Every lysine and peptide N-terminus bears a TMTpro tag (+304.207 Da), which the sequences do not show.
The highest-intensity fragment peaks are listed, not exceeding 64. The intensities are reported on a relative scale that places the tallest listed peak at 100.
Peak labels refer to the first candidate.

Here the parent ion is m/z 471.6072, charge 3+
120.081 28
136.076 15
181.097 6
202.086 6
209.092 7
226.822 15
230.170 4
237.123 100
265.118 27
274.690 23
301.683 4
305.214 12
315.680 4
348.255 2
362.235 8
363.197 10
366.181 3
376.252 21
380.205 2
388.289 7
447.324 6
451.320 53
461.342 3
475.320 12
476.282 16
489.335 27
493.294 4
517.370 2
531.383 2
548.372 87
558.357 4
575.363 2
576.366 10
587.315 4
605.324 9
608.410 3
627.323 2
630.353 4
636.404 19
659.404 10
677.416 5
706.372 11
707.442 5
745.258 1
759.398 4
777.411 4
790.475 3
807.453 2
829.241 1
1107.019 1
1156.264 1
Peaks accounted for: y3 at 363.197, y4 at 476.282, y5 at 605.324, y6 at 706.372, y7 at 777.411, b1 at 376.252, b2 at 489.335, b3 at 636.404, b4 at 707.442, y5-H2O at 587.315, y7-H2O at 759.398, y7-H2O^2+ at 380.205, b5-H2O at 790.475, a1 at 348.255, a2 at 461.342, a3 at 608.410, Imm-F at 120.081, tag ion at 305.214
Top candidate: ALFATEITSR
Estimated confidence: confident, 99%
Not ruled out: nothing close
Molecular formula: C57[13C]7H106N14[15N]2O19 | Calculated monoisotopic mass: 1411.7996 Da | Explained intensity: 30% | Backbone bonds with an ion: 7 of 9 | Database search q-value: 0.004 | Taxon: Bdellovibrio bacteriovorus | Measured neutral mass: 1411.800 Da | Residues whose order the peaks leave open: T8-R10

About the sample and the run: Sample species: Bdellovibrio bacteriovorus HD100. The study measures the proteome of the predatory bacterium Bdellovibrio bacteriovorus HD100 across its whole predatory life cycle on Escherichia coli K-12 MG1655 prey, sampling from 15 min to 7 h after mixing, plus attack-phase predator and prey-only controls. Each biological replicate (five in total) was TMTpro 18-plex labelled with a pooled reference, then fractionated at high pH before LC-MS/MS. Experimental condition: strain: HD100 and K-12 MG1655; material: cell pellet; genotype: wild type; medium: Ca/HEPES buffer. Digestion enzyme: trypsin. The instrument in this experiment was Orbitrap Fusion Lumos.